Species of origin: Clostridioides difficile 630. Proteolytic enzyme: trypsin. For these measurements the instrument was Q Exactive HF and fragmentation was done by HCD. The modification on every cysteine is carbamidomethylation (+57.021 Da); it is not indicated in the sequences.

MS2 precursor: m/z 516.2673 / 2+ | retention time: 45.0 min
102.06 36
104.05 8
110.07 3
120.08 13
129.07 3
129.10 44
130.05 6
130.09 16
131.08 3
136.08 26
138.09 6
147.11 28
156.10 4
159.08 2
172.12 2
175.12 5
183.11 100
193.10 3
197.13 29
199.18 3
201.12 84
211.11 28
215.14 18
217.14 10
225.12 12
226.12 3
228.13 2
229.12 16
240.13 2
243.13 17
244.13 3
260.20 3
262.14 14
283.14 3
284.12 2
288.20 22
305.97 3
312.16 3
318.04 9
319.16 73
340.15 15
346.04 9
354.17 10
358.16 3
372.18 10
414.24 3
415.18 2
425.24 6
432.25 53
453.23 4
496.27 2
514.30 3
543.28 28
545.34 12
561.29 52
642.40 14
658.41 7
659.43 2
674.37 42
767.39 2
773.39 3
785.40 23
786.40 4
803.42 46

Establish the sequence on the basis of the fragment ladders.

A precursor at m/z 516.2673 with charge 2+ means a neutral mass of 1030.520 Da.

Reading from the C-terminal end, the y series starts at water plus a proton (19.018):
y1 147.11: +128.09 = K
y2 262.14: +115.03 = D
y3 319.16: +57.02 = G
y4 432.25: +113.09 = L/I
y5 561.29: +129.04 = E
y6 674.37: +113.08 = L/I
y7 803.42: +129.05 = E
Going from the last y ion to the whole peptide (MH+): 228.11 = a gap that may be D + L/I, or E + V, or M + P (this step gives no order)

The b ions, taken from the N-terminus, build up from a proton (1.007):
b2 229.12: +228.11 = a gap that may be D + L/I, or E + V, or M + P (this step gives no order)
b3 358.16: +129.04 = E

That gives <228.11>ELELGDK; these steps do not settle the rest. Read L as L or I.

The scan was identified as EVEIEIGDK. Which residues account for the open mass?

The gap of 228.11 is EV, calculated 228.111.
Peptide mass: 1030.518 Da (calculated).

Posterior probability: 99%
Interpreted peaks: a1 (102.06), y1-H2O (129.10), y1-NH3 (130.09), y1 (147.11), a2 (201.12), b2-H2O (211.11), internal-EI-CO (215.14), internal-EI-H2O (225.12), b2 (229.12), internal-EI (243.13), y2-H2O (244.13), y2 (262.14), y3 (319.16), b3-H2O (340.15), internal-EIE-H2O (354.17), b3 (358.16), internal-EIE (372.18), y4-H2O (414.24), internal-EIGD (415.18), y4 (432.25), b4-H2O (453.23), y5-H2O (543.28), y5 (561.29), y6 (674.37), y7-H2O (785.40), y7-NH3 (786.40), y7 (803.42)